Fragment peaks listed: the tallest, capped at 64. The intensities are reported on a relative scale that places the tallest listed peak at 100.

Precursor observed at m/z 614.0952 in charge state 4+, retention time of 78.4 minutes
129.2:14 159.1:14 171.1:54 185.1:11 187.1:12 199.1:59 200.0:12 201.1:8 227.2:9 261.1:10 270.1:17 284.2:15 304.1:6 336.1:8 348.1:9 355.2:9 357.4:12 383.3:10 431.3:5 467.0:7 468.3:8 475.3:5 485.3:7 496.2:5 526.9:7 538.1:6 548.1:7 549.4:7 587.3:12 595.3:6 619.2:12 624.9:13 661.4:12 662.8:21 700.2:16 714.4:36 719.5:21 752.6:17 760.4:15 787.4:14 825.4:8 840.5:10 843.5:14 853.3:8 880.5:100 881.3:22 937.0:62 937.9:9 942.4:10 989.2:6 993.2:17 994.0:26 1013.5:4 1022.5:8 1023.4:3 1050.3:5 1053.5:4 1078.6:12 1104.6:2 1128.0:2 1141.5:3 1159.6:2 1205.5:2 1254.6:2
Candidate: VVVGLLLGEVIRTN(deam)ELKADEER, good
Mods: deamidation on N14
Molecular formula: C107H185N29O36
Precursor error: -0.8 ppm
Cleavages seen: 12 of 21
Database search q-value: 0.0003
Ions assigned: 880.5 is b9 or y15^2+ | 937.0 is y16^2+ | 199.1 is b2 | 171.1 is a2 | 662.8 is y17^3+ | 719.5 is y19^3+ | 752.6 is y20^3+ | 270.1 is a3 | 760.4 is b21^3+ | 787.4 is y13^2+ | 624.9 is b12^2+ | 587.3 is y15^3+ | 619.2 is y5 | 1078.6 is y19^2+ | 355.2 is b4 | 468.3 is b5 | 548.1 is y4 | 304.1 is y2 | 1050.3 is y18^2+ | 1205.5 is y10

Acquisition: The sample was digested using trypsin. Data were collected with HCD fragmentation on Orbitrap Fusion. Expect fragment mass errors of up to 0.5 m/z.